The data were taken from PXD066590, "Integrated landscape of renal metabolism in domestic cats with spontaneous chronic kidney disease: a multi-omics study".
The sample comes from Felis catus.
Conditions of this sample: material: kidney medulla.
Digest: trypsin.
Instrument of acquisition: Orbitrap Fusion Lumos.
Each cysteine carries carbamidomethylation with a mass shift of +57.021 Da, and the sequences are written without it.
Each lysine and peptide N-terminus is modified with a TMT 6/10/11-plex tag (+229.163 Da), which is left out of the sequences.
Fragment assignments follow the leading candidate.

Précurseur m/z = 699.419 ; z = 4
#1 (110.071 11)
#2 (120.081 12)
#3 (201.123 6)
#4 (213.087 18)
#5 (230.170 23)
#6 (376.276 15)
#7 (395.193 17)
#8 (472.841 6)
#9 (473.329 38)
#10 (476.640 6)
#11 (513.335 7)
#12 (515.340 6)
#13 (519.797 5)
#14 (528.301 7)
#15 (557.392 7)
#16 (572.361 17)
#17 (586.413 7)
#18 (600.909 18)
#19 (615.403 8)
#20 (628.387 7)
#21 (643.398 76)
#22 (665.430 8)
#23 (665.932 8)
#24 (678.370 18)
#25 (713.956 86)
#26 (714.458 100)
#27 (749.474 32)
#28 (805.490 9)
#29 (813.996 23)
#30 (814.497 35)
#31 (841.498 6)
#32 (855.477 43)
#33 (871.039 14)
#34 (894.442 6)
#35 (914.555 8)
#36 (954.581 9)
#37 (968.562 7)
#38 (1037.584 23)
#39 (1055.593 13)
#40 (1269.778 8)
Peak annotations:
* 201.123 = int LS
* 213.087 = int PD
* 230.170 = tag ion
* 376.276 = y1
* 473.329 = y2
* 515.340 = b3
* 557.392 = y6(2+)
* 572.361 = b4
* 586.413 = y3
* 600.909 = y7(2+)
* 615.403 = a5
* 643.398 = b5
* 665.430 = y8(2+)
* 665.932 = y8(2+) isotope
* 713.956 = y9(2+)
* 714.458 = y9(2+) isotope
* 749.474 = y10(2+)
* 813.996 = y11(2+)
* 814.497 = y11(2+) isotope
* 841.498 = int PESGIK
* 855.477 = b7
* 968.562 = b8
* 1037.584 = b9-H2O
* 1055.593 = b9
ID: VSVGAPDLSLEAPESGIKLPK, firm
Modifications: only the fixed ones
Molecular formula: C118[13C]12H219N26[15N]3O37
Theoretical neutral mass: 2793.6460 Da
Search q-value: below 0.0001
From protein: AHNAK nucleoprotein (AHNAK, A0ABI8ARF9)
Residues: 5296-5316
Organism: Felis catus
Measured neutral mass: 2793.647 Da